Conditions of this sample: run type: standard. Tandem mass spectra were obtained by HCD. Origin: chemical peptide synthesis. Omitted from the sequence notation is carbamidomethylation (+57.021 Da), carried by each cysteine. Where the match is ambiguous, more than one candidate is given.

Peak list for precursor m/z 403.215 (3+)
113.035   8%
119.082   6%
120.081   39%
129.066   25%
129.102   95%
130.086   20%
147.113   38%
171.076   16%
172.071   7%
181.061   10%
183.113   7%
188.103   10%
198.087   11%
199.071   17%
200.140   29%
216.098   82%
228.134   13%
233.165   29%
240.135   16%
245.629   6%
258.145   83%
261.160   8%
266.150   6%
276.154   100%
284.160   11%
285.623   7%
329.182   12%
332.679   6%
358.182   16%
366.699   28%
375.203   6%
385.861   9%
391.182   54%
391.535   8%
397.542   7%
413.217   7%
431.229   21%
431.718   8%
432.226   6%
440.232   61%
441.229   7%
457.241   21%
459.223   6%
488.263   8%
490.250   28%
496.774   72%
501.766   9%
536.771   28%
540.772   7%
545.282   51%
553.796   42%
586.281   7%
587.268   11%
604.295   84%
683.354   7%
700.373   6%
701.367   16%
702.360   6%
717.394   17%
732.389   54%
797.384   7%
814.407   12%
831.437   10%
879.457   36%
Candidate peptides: {"TNLFKNVDEK": "firm"}
Mods: none; Elemental formula: C53H86N14O18; Theoretical neutral mass: 1206.6245 Da; Intensity explained: 82%; Backbone bonds with an ion: 9 of 9; Precursor neutral mass: 1206.623 Da; Order not shown by the fragments: none
Annotation: 276.154 [y2] | 129.102 [y1-H2O] | 604.295 [y5] | 258.145 [y2-H2O] | 216.098 [b2] | 496.774 [y8²⁺] | 440.232 [y7²⁺] | 391.182 [y3] | 732.389 [y6] | 545.282 [y9-NH3²⁺] | 553.796 [y9²⁺] | 120.081 [Imm-F] | 147.113 [y1] | 879.457 [y7] | 200.140 [internal-NL-CO] | 233.165 [internal-LF-CO] | 366.699 [y6²⁺] | 490.250 [y4] | 431.229 [y7-H2O²⁺] | 457.241 [internal-KNVD] | 130.086 [y1-NH3] | 199.071 [b2-NH3] | 701.367 [b6-NH3] | 358.182 [y6-NH3²⁺] | 228.134 [internal-NL] | 329.182 [b3] | 587.268 [y5-NH3] | 198.087 [b2-H2O] | 188.103 [a2] | 431.718 [y7-NH3²⁺] | 488.263 [y8-NH3²⁺] | 261.160 [internal-LF] | 397.542 [parent-NH3³⁺] | 586.281 [y5-H2O] | 245.629 [y4²⁺] | 700.373 [b6-H2O] | 459.223 [b4-NH3] | 375.203 [internal-NLF]